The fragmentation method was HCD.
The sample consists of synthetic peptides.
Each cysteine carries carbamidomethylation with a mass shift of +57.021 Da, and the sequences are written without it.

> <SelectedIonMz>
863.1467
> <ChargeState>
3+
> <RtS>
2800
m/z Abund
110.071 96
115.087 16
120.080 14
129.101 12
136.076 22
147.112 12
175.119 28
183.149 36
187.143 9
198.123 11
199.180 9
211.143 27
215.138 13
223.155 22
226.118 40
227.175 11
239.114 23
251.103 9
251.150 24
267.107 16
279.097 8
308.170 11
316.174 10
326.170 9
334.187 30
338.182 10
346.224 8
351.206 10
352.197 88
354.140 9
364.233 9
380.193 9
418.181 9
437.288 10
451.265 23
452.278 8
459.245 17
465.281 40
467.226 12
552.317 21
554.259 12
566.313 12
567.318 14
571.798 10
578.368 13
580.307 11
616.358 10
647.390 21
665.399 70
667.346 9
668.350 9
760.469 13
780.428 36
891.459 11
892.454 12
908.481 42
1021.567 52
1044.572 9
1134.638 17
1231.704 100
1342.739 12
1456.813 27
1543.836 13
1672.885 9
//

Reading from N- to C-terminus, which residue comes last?
Arginine [R].

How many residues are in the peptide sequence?
A total of 22 residues.

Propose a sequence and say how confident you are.
ITHIISIHESPQPLLQDITYLR (high, 99%)

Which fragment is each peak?
110.071 -> immonium H | 136.076 -> immonium Y | 175.119 -> y1+ | 183.149 -> internal PL-CO | 187.143 -> a2+ | 198.123 -> internal PQ-CO | 199.180 -> internal II-CO | 211.143 -> internal PL | 215.138 -> b2+ | 223.155 -> internal HI-CO | 226.118 -> internal PQ | 227.175 -> internal II | 239.114 -> internal TH | 251.150 -> internal HI | 267.107 -> internal HE | 334.187 -> b3-H2O+ | 338.182 -> internal SIH | 352.197 -> b3+ | 354.140 -> internal HES | 364.233 -> internal HII | 380.193 -> internal IHE | 437.288 -> a4+ | 451.265 -> y3+ | 465.281 -> b4+ | 467.226 -> internal SIHE | 552.317 -> y4+ | 566.313 -> b10++ | 578.368 -> b5+ | 616.358 -> y10++ | 647.390 -> b6-H2O+ | 665.399 -> b6+ | 760.469 -> b7-H2O+ | 780.428 -> y6+ | 891.459 -> y7-NH3+ | 908.481 -> y7+ | 1021.567 -> y8+ | 1044.572 -> b9+ | 1134.638 -> y9+ | 1231.704 -> y10+ | 1342.739 -> y11-NH3+ | 1456.813 -> y12+ | 1543.836 -> y13+ | 1672.885 -> y14+

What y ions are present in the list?
y1, y3, y4, y6, y7, y8, y9, y10, y12, y13 and y14.